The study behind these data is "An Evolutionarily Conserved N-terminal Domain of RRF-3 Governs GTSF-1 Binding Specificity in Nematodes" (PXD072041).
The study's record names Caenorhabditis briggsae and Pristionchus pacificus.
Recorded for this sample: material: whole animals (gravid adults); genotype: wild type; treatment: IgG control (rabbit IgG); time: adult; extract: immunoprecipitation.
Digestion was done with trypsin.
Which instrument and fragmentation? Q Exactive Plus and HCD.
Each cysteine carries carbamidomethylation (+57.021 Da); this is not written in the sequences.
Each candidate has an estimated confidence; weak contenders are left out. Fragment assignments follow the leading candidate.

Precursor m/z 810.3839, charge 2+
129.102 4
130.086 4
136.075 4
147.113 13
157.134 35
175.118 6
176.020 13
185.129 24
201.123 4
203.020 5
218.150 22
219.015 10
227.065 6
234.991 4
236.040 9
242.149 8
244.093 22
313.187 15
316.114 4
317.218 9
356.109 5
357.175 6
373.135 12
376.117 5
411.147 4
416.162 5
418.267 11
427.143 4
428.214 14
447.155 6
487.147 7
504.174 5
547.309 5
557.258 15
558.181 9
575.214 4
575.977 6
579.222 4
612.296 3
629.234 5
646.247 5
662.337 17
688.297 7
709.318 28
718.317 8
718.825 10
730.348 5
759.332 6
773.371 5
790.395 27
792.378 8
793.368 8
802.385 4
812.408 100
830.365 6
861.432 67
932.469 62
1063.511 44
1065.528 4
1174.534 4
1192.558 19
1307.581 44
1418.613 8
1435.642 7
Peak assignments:
147.113	y1 +K
218.150	y2 +A
317.218	y3 +V
418.267	y4 +T
547.309	y5 +E
662.337	y6 +D
790.395	y7 +Q
861.432	y8 +A
932.469	y9 +A
1063.511	y10 +M
1192.558	y11 +E
1307.581	y12 +D
1435.642	y13 +Q
718.317	y13^2
185.129	b2 +AL
313.187	b3 +Q
428.214	b4 +D
557.258	b5 +E
688.297	b6 +M
759.332	b7 +A
830.365	b8 +A
129.102	y1-18
130.086	y1-17
201.123	y2-17
773.371	y7-17
1174.534	y11-18
1418.613	y13-17
709.318	y13-18^2
157.134	a2
242.149	internal-LQ
244.093	internal-QD
357.175	internal-LQD
373.135	internal-QDE
376.117	internal-DEM
447.155	internal-DEMA
504.174	internal-QDEM
718.825	y13^2 M+1
Best candidate: ALQDEMAAQDETVAK, confident
PTMs: none
Theoretical neutral mass: 1618.7509 Da
Mass error: +1.5 ppm
Matched intensity: 71%
Backbone bonds with an ion: 13 of 14
Protein match: Myosin-3 (WBGene00094650, A0A2A6C1A8)
Location: 1006-1020
Protein's organism: Pristionchus pacificus
Order not fixed by the main ion series: A1-L2